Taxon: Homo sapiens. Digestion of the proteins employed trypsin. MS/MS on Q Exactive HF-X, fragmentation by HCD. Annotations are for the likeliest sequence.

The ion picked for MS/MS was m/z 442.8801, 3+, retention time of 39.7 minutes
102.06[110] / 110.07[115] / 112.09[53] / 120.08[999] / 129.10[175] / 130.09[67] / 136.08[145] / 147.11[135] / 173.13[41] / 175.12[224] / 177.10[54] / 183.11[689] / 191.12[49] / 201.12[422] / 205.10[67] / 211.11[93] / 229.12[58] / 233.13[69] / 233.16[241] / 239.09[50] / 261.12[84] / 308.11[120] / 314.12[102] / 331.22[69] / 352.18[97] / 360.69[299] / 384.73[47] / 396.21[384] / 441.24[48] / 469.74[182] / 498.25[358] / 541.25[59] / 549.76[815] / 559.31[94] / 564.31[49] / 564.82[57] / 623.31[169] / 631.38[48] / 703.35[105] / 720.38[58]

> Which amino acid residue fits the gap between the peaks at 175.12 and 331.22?
The peaks are 156.10 apart, matching arginine (R) with residue mass 156.10.

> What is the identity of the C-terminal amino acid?
Arginine, R.

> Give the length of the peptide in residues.
Peptide length = 11 residues.

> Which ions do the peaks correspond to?
175.12 y1+ +R, 331.22 y2+ +R, 720.38 y5+ +PYE, 360.69 y5++, 396.21 y6++ +A, 469.74 y7++ +F, 498.25 y8++ +G, 549.76 y9++ +C, 229.12 b2+ +EV, 703.35 y5-NH3+, 352.18 y5-NH3++, 541.25 y9-NH3++, 211.11 b2-H2O+, 314.12 b3-H2O+, 102.06 a1+, 201.12 a2+, 177.10 internal GF-CO, 205.10 internal GF, 233.13 internal PY-CO, 261.12 internal PY, 308.11 internal CGF, 112.09 Imm-R-NH3, 120.08 Imm-F, 136.08 Imm-Y

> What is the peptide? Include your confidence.
EVCGFAPYERR
Confidence in the match: confident, 99%

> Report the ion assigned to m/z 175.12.
At m/z 175.12 the ion is y1+, which denotes the last residue (R), charge 1+.

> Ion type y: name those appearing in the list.
y1, y2, y5, y6, y7, y8 and y9.

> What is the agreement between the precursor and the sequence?
The m/z calculates to 442.8802, so the error is -0.1 ppm.

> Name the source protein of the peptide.
Large ribosomal subunit protein eL36 (RPL36, Q9Y3U8), residues 46 to 56.